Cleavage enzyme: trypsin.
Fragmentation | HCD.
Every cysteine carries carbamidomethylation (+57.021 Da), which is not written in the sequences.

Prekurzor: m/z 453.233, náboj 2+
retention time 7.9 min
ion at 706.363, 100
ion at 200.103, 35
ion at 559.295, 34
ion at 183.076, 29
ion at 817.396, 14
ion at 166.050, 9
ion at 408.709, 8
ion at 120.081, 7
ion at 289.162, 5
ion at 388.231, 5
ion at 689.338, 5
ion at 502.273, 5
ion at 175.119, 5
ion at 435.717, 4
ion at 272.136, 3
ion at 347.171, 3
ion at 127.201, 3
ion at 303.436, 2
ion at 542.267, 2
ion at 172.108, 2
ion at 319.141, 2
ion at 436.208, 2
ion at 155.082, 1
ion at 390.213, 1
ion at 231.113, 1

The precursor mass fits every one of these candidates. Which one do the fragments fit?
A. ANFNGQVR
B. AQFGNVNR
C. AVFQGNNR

AQFGNVNR, candidate B. b and y ions matched to peaks: 1 for A, 8 for B and 2 for C.

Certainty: very strong
Fragment assignments: y1 (175.12); y2 (289.16); y3 (388.23); y4 (502.27); y5 (559.30); y6 (706.36); b2 (200.10); b3 (347.17); y2-17 (272.14); y5-17 (542.27); y6-17 (689.34); y7-17 (817.40); b2-17 (183.08); a2 (172.11); internal-FGN (319.14); imm. F (120.08)